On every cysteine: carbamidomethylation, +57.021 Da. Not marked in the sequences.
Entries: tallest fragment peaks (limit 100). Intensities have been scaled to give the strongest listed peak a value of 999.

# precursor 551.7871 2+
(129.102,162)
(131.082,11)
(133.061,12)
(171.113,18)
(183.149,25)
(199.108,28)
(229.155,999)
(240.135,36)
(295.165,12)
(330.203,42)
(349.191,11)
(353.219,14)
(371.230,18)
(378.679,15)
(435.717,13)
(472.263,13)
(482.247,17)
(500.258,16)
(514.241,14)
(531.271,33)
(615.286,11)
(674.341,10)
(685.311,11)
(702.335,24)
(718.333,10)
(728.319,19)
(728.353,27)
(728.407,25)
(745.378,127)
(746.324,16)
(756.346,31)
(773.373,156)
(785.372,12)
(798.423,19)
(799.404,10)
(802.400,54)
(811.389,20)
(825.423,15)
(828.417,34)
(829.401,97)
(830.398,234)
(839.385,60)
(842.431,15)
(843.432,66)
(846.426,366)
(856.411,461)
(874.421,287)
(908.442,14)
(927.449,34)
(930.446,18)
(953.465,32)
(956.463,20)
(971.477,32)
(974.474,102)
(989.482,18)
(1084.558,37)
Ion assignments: 229.155 -> y2 +PL, 330.203 -> y3 +T, 728.407 -> y7, 843.432 -> y8 +D, 974.474 -> y9 +M, 531.271 -> b4, 702.335 -> b6 +NG, 773.373 -> b7 +A, 874.421 -> b8 +T, 971.477 -> b9 +P, 825.423 -> y8-H2O, 956.463 -> y9-H2O, 514.241 -> b4-NH3, 685.311 -> b6-NH3, 756.346 -> b7-NH3, 378.679 -> b7-NH3++, 856.411 -> b8-H2O, 953.465 -> b9-H2O, 674.341 -> a6, 745.378 -> a7, 846.426 -> a8, 171.113 -> internal-TP-CO, 199.108 -> internal-TP
Ranking:
1. KMDRNGATPL [0.99]
Mods: none | Calculated monoisotopic mass: 1101.5601 Da | Share of listed intensity explained: 72% | Bond coverage: 8 of 9 | Protein match: Elongation factor G, mitochondrial (gfm-1, Q9XV52) | Organism: Caenorhabditis elegans

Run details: The sample was obtained from Caenorhabditis elegans. Sample conditions: strain: syp-4::ha(ie29); gfp::cosa-1(meIs8); genotype: HA-tagged SYP-4, GFP-tagged COSA-1; material: meiotic nuclei from germline; time: young adult (48 hours after L1); medium: peptone-enriched nematode growth medium with E. coli OP50; treatment: bait: anti-HA antibody (SYP-4::HA); extract: anti-HA immunoprecipitation, in-gel digestion. Protease used: chymotrypsin.